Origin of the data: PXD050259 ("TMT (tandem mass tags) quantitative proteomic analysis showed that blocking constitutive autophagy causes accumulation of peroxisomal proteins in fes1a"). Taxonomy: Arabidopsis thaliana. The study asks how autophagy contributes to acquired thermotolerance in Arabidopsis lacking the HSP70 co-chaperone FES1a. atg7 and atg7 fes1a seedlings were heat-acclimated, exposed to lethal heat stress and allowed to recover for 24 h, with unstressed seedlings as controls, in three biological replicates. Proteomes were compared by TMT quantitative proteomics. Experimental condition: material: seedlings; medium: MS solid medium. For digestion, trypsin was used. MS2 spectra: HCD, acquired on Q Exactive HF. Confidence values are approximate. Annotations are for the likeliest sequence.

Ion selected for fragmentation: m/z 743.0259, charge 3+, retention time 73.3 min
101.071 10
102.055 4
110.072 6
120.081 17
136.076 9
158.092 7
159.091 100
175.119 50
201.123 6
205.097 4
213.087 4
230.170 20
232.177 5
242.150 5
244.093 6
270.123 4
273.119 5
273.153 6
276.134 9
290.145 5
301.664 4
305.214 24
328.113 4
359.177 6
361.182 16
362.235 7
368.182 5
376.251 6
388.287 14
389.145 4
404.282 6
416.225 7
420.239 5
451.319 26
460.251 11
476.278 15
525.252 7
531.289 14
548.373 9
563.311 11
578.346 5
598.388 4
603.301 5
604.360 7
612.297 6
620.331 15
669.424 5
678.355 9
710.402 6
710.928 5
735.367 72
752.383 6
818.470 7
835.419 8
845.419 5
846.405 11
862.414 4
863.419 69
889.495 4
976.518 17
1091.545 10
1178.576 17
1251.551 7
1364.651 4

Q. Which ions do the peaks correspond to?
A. 101.071 [imm. Q]; 120.081 [imm. F]; 158.092 [y1-NH3]; 159.091 [imm. W]; 175.119 [y1]; 205.097 [internal GF]; 242.150 [internal LQ]; 244.093 [internal DQ]; 273.119 [y2-NH3]; 276.134 [internal GFA]; 290.145 [y2]; 305.214 [whole tag]; 361.182 [y3]; 362.235 [b1]; 389.145 [internal WSD]; 460.251 [y4]; 476.278 [b2]; 531.289 [y5]; 563.311 [b3]; 603.301 [b4-NH3]; 620.331 [b4]; 678.355 [y6]; 835.419 [a6]; 863.419 [b6]; 976.518 [y9]; 1091.545 [y10]; 1178.576 [y11]; 1251.551 [b9]

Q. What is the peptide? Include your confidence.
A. (tmtpro)-GNSGDQWSDLQGFAVADR (99%)

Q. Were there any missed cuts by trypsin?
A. None were missed.